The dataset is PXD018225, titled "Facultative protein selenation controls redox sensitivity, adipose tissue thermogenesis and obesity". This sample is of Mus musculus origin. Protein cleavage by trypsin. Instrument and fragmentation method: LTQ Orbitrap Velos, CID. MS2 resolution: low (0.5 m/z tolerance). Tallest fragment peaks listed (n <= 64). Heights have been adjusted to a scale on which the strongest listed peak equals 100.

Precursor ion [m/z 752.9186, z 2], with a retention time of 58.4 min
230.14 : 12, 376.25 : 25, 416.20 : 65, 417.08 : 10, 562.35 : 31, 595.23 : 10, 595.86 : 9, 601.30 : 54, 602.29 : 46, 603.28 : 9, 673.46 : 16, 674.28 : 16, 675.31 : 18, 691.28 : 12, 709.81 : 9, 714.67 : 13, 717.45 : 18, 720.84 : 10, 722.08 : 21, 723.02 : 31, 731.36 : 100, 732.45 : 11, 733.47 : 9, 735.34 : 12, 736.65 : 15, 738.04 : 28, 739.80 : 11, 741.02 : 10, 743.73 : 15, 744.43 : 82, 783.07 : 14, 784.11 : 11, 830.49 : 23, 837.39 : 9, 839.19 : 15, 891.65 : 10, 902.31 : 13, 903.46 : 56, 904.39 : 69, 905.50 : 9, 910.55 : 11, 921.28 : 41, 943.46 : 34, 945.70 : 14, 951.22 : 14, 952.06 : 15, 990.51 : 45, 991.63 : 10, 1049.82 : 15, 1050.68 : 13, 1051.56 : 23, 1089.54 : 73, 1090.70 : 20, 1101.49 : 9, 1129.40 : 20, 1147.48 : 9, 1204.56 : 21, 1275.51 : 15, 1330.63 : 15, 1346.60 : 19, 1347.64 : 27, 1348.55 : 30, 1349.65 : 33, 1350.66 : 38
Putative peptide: [TMT6plex]-ADVSC[Nethylmaleimide]LWK[TMT6plex]
Probability: 0.99
Other possibilities: none
Error: +4.3 ppm
Intensity explained: 31%
Bonds covered: 7 of 7
Neutral mass: 1503.823 Da
Matched peaks:
y1 +K[TMT6plex]: 376.25
y2 +W: 562.35
y3 +L: 675.31
y4 +C[Nethylmaleimide]: 903.46
y5 +S: 990.51
y6 +V: 1089.54
y7 +D: 1204.56
b2 +[TMT6plex]-AD: 416.20
b5 +VSC[Nethylmaleimide]: 830.49
b6 +L: 943.46
b7 +W: 1129.40
a7: 1101.49
precursor-H2O++: 743.73
b2 M+1: 417.08
y5 M+1: 991.63
y6 M+1: 1090.70